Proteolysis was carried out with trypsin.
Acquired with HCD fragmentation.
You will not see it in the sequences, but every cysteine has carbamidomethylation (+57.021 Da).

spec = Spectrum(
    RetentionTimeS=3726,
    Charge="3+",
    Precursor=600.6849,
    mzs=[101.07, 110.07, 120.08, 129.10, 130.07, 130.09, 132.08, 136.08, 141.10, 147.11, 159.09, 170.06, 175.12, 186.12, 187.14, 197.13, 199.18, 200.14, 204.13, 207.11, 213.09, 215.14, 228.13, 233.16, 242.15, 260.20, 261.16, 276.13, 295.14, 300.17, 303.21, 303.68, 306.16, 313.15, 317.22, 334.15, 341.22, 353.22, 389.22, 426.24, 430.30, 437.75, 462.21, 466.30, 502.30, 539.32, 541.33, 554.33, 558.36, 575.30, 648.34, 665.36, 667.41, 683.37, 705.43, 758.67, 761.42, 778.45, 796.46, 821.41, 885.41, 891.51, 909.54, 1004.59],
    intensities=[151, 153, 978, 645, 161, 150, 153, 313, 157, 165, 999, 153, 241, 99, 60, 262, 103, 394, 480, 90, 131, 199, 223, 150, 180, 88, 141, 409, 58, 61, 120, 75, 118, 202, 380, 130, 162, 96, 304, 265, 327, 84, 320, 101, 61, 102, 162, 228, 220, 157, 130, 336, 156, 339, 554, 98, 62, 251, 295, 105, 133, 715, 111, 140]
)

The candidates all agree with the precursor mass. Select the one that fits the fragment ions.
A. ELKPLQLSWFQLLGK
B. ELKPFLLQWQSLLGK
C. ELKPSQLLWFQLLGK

ELKPSQLLWFQLLGK, candidate C.

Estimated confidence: very strong
Fragment assignments: immonium Q 101.07, immonium F 120.08, y1-H2O+ 129.10, y1-NH3+ 130.09, y1+ 147.11, immonium W 159.09, y2-H2O+ 186.12, y2+ 204.13, a2+ 215.14, internal QL 242.15, internal FQ 276.13, internal PSQ-H2O 295.14, internal LW 300.17, internal WF-CO 306.16, internal PSQ 313.15, y3+ 317.22, internal WF 334.15, y6++ 353.22, internal FQL 389.22, internal PSQL 426.24, y4+ 430.30, y7-NH3++ 437.75, internal WFQ 462.21, internal FQLL 502.30, internal PSQLL 539.32, y5-NH3+ 541.33, y5+ 558.36, internal LWFQ 575.30, b6-H2O+ 665.36, b6+ 683.37, y6+ 705.43, b7-H2O+ 778.45, b7+ 796.46, y7+ 891.51, b8+ 909.54, y8+ 1004.59